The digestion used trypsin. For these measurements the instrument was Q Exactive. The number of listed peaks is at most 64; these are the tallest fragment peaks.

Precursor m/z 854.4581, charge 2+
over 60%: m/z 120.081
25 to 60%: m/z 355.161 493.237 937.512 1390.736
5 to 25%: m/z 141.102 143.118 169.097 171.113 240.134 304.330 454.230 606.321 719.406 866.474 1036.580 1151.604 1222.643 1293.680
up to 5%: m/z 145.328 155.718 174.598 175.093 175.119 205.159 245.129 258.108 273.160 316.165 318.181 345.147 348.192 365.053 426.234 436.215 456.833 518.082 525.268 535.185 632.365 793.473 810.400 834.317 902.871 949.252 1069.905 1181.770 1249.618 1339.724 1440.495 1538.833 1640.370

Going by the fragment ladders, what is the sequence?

Since the precursor at m/z 854.4581 has charge 2+, its neutral mass is 1706.902 Da.

y ions, from the C-terminus, starting at water plus a proton (19.018):
y1 175.119: +156.101 = R
y? 436.215: +261.096 = a gap consistent with C(+57.02) + T, or F + N, or M(+15.99) + N
y? 493.237: +57.022 = G
y? 606.321: +113.084 = L/I
y? 719.406: +113.085 = L/I
y? 866.474: +147.068 = F
y? 937.512: +71.038 = A
y? 1036.580: +99.068 = V
y? 1151.604: +115.024 = D
y? 1222.643: +71.039 = A
y? 1293.680: +71.037 = A
y? 1390.736: +97.056 = P
End of the y ladder to MH+: 317.17 = a stretch that the mass alone does not identify

Start at 1.007 (a proton) and follow the b series from the N-terminus:
b2 171.113: +170.106 = a gap consistent with A + V, or G + L/I
b3 318.181: +147.068 = F

So far the sequence reads [gap 170.106]FPAADVAFLLG[gap 261.096]R, with masses in place of the unread parts. L stands for leucine or isoleucine, which have the same mass.

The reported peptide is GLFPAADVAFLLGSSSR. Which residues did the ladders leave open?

GL accounts for the 170.106 gap (calc. 170.106).
SSS accounts for the 261.096 gap (calc. 261.096).
Total: 1706.899 Da calculated, 1706.902 Da from the precursor.

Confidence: 99%
Fragment annotation: 175.119 y1 +R, 436.215 y4 +SSS, 493.237 y5 +G, 606.321 y6 +L, 719.406 y7 +L, 866.474 y8 +F, 937.512 y9 +A, 1036.580 y10 +V, 1151.604 y11 +D, 1222.643 y12 +A, 1293.680 y13 +A, 1390.736 y14 +P, 171.113 b2 +GL, 318.181 b3 +F, 143.118 a2, 141.102 int(PA-28), 169.097 int(PA), 240.134 int(PAA), 245.129 int(FP), 258.108 int(AAD), 316.165 int(FPA), 355.161 int(PAAD), 454.230 int(PAADV), 525.268 int(PAADVA), 120.081 imm F